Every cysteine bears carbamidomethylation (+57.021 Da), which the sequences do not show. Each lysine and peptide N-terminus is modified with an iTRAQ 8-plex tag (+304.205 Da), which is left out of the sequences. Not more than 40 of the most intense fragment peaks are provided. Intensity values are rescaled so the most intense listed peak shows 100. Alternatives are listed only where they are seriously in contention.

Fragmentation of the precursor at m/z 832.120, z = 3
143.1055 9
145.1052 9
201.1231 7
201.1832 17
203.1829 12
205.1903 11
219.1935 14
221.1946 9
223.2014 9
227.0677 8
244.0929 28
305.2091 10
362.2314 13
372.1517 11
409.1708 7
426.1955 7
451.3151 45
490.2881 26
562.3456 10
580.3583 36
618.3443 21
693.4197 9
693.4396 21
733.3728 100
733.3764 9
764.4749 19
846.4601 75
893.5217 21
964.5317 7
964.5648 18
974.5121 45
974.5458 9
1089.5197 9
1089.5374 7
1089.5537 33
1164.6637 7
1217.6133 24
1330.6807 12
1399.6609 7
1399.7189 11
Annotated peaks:
b5	846.46
y1	451.32
b6	974.51
y2	580.36
b7	1089.55
int. QD	244.09
b2	490.29
b8	1217.61
y3	693.44
b3	618.34
y5	893.52
y4	764.47
y6	964.56
b1	362.23
b9	1330.68
int. QQD	372.15
b10-H2O	1399.72
y2-H2O	562.35
intact tag	305.21
b4	733.38
y8	1164.66
int. LS	201.12
Possible sequences:
* GQQDIQDQLSLAEALEK (0.99)
Molecular formula: C93[13C]14H180N28[15N]2O37
Calculated monoisotopic mass: 2493.3536 Da
Matched intensity: 66%
Bonds covered: 15 of 16
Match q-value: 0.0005
Measured neutral mass: 2493.338 Da

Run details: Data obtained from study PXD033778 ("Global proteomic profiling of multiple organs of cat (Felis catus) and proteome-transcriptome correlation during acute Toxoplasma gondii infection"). Organism: Felis catus. Digestion enzyme: trypsin. Mass spectrometer used: TripleTOF 5600.